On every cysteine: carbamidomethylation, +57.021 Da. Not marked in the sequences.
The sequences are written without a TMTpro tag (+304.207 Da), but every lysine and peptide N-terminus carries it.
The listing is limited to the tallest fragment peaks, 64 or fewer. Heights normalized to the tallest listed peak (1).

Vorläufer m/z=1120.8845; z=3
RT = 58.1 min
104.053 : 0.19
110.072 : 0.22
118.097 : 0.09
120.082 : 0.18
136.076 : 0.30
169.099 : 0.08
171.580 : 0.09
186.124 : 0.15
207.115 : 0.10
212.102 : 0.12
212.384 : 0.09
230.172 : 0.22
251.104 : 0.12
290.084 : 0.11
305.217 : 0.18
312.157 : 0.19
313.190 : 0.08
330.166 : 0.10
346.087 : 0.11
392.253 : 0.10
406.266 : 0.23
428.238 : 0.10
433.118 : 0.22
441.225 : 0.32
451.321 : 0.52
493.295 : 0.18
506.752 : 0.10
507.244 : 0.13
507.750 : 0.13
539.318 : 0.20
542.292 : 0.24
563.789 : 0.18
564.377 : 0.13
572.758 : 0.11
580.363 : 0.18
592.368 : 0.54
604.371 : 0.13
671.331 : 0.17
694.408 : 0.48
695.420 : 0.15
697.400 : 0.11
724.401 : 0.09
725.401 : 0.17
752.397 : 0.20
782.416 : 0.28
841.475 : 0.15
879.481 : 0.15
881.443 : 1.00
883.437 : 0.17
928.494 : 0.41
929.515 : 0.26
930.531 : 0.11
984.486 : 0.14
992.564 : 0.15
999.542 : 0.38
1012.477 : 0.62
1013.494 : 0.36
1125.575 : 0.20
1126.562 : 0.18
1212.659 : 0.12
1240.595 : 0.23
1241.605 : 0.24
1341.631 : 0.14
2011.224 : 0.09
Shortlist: {"TSVCEMLDTLSDDDYVNVASFNEK": "confident, 99%"}
Modifications: only the fixed ones; Calculated monoisotopic mass: 3359.6034 Da; Precursor mass error: +8.4 ppm; Matched intensity: 59%; Cleavages seen: 16 of 23; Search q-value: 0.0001; From protein: Voltage-dependent calcium channel subunit alpha-2/delta-2 (Cacna2d2, Q6PHS9); Position in protein: 315-338; Order not fixed by the main ion series: L10-V16, N17-V18
Explained peaks: 451.321 -> y1+ | 580.363 -> y2+ | 694.408 -> y3+ | 841.475 -> y4+ | 928.494 -> y5+ | 999.542 -> y6+ | 1212.659 -> y8+ | 406.266 -> b1+ | 493.295 -> b2+ | 592.368 -> b3+ | 752.397 -> b4+ | 881.443 -> b5+ | 1012.477 -> b6+ | 1125.575 -> b7+ | 1240.595 -> b8+ | 1341.631 -> b9+ | 564.377 -> a3+ | 724.401 -> a4+ | 984.486 -> a6+ | 312.157 -> int(LDT-H2O) | 313.190 -> int(VNV) | 330.166 -> int(LDT) | 346.087 -> int(DDD) | 433.118 -> int(SDDD) | 104.053 -> imm(M) | 120.082 -> imm(F) | 136.076 -> imm(Y) | 305.217 -> cleaved tag | 1241.605 -> b8+ isotope

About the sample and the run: The sample is from Mus musculus. Experimental condition: material: medial prefrontal cortex. Proteins were subjected to digestion with trypsin. The measurements were made on Orbitrap Fusion Lumos.